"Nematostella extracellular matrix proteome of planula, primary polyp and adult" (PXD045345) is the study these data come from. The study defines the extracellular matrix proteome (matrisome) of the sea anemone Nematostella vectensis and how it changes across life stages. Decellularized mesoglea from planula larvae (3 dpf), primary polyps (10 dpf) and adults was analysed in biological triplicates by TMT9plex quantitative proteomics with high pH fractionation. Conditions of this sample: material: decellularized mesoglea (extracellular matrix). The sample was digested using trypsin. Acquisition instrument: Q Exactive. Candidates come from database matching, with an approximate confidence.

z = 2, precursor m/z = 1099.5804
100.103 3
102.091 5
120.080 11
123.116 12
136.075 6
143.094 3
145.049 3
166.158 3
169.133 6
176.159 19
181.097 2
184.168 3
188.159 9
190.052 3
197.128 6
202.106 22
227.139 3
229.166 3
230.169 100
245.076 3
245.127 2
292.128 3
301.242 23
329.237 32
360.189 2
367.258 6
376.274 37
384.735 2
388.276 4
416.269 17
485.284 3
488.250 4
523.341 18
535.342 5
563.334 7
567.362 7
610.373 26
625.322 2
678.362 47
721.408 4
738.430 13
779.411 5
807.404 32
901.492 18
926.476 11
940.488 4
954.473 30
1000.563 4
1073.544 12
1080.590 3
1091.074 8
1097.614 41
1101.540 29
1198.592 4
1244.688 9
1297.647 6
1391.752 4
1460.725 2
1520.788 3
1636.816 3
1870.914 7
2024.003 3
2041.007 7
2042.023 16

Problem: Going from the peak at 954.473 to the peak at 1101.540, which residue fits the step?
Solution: The step is 147.067; phenylalanine (F) has residue mass 147.068 and matches it.

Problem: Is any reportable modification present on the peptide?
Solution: Yes. Mods: a TMT 6/10/11-plex tag on the N-terminus and a TMT 6/10/11-plex tag on K14.

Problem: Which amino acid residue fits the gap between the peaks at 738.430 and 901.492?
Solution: The peaks are 163.062 apart, matching tyrosine (Y) with residue mass 163.063.

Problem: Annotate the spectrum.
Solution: y1 = 376.274, y2 = 523.341, y3 = 610.373, y4 = 738.430, y5 = 901.492, y6 = 1000.563, y7 = 1097.614, y8 = 1244.688, y9 = 1391.752, y10 = 1520.788, b1 = 329.237, b2 = 416.269, b3 = 563.334, b4 = 678.362, b5 = 807.404, b6 = 954.473, b7 = 1101.540, b8 = 1198.592, b10 = 1460.725, y4-NH3 = 721.408, y7-NH3 = 1080.590, a1 = 301.242, a2 = 388.276, a3 = 535.342, a5 = 779.411, a6 = 926.476, a7 = 1073.544, PV-CO internal = 169.133, PV internal = 197.128, DE internal = 245.076, FP internal = 245.127, YQ internal = 292.128, PVY internal = 360.189, PVYQ internal = 488.250, immonium F = 120.080, immonium Y = 136.075, whole tag = 230.169

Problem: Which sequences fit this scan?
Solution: [TMT6plex]-VSFDEFFPVYQSFK[TMT6plex] (firm)